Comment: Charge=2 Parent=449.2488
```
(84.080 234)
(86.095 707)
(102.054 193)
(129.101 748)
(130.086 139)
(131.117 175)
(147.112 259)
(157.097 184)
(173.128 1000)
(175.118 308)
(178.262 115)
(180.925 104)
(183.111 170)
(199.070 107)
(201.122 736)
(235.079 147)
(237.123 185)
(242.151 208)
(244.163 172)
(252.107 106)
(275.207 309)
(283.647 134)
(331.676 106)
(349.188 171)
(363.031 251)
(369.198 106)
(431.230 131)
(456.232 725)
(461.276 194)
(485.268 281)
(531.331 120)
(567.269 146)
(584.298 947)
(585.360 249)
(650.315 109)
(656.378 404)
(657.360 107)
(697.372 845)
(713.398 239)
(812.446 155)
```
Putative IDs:
- SLLQSGHR (0.95)
Modified residues: none; Monoisotopic mass: 896.4828 Da; Error: +0.3 ppm; Intensity explained: 42%; Bonds covered: 4 of 7; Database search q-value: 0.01; Precursor neutral mass: 896.483 Da; Order taken from the database: S1-L2, L3-Q4, G6-H7
Annotated peaks: 86.095: Imm-L/I, 173.128: a(2)+, 175.118: y(1)+, 183.111: b(2)-H2O+, 201.122: b(2)+, 242.151: internal-LQ, 349.188: y(6)++, 369.198: y(3)+, 456.232: y(4)+, 697.372: y(6)+

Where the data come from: The sample: organism: Saccharomyces cerevisiae. Protein digestion was performed with trypsin. The spectra were recorded with HCD fragmentation.